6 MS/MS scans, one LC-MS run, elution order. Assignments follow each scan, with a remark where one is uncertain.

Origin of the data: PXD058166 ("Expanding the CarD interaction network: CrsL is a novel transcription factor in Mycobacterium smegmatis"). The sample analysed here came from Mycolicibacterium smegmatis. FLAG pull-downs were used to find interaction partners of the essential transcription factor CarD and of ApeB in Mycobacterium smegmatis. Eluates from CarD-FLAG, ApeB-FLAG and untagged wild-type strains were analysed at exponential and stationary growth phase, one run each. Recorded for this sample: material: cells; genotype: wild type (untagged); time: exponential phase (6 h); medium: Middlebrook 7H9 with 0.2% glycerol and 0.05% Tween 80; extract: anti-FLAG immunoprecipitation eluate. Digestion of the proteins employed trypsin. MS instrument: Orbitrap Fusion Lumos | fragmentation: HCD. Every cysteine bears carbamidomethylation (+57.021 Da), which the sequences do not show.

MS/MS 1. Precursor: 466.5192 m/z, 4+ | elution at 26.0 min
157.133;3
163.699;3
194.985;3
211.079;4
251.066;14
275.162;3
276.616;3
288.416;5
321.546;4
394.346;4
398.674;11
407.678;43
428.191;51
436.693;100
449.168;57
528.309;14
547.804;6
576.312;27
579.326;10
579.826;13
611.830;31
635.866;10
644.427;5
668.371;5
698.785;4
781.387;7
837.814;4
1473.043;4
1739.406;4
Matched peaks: {"y10++": 547.804, "y11++": 576.312, "y12++": 611.830, "y13++": 668.371, "b6+": 528.309}
ID: AKGATVIAGGNIRPDIGPR (uncertain)

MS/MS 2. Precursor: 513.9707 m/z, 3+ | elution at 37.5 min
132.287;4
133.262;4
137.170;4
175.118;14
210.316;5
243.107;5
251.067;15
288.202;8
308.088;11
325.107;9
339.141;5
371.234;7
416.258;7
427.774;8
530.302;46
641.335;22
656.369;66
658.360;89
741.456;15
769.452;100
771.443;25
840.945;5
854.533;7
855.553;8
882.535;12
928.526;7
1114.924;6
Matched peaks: {"y1+": 175.118, "y2+": 288.202, "y3+": 416.258, "y4+": 530.302, "y5+": 658.360, "y6+": 771.443, "b3+": 371.234, "b6+": 656.369, "b7+": 769.452, "b8+": 882.535, "y5-NH3+": 641.335, "a7+": 741.456, "QN internal": 243.107}
ID: LRTVGELIQNQIR (secure)
Error: +0.6 ppm

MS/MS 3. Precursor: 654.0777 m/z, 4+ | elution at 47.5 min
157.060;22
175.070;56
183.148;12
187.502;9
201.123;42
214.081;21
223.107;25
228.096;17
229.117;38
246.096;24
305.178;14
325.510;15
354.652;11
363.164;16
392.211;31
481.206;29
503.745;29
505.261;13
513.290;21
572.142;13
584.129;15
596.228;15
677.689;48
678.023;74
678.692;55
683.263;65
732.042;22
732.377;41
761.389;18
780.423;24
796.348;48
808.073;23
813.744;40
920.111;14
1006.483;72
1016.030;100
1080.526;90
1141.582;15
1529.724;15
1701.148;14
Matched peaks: {"y4+": 481.206, "y5+": 596.228, "y6+": 683.263, "y7+": 796.348, "y9+": 1006.483, "y9++": 503.745, "y18++": 1016.030, "y18+++": 677.689, "y19+++": 732.042, "y22+++": 813.744, "b2+": 175.070, "b2-H2O+": 157.060, "b3-H2O+": 214.081, "LS internal": 201.123, "y18+++ isotope": 678.023, "y19+++ isotope": 732.377}
ID: SSGTSYPDVLKCLKAPILSDSSCK (probable)
Error: -0.3 ppm

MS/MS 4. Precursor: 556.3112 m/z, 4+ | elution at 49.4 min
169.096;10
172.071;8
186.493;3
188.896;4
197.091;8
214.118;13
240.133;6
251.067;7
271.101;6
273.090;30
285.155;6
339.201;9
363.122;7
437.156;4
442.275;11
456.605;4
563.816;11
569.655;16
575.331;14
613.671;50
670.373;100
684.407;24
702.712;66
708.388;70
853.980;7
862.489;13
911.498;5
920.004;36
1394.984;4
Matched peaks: {"y4+": 442.275, "y10++": 563.816, "y12++": 684.407, "y12+++": 456.605, "y15++": 862.489, "y15+++": 575.331, "y16++": 920.004, "y16+++": 613.671, "y18+++": 670.373, "y19+++": 708.388, "b2+": 214.118, "y15-NH3++": 853.980, "y16-NH3++": 911.498, "b2-NH3+": 197.091, "NG internal": 172.071, "NGL internal": 285.155}
ID: VNGLDQLDKLVRVDQSPIGR (probable)
Error: -1.0 ppm

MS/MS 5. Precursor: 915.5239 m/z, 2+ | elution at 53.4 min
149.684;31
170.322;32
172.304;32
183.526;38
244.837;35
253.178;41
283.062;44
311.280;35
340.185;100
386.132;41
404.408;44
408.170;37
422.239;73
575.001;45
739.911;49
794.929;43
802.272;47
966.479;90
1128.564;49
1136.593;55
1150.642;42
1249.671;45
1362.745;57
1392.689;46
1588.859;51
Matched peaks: {"y4+": 422.239, "y10+": 966.479, "y12+": 1136.593, "y13+": 1249.671, "y14+": 1362.745, "y16+": 1588.859, "y16++": 794.929, "PEI internal": 340.185}
ID: LKPEILAVTLSAGDFGAK (probable)
Error: +1.9 ppm

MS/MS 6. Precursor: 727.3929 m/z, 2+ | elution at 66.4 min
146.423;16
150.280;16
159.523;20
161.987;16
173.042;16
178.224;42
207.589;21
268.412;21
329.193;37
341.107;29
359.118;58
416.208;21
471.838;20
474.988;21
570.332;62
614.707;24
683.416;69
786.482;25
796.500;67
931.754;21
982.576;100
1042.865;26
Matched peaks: {"y3+": 329.193, "y6+": 570.332, "y7+": 683.416, "y8+": 796.500, "y9+": 982.576, "b3+": 359.118, "b3-H2O+": 341.107}
ID: ENDIWLLGAIGPR (secure)
Error: -0.9 ppm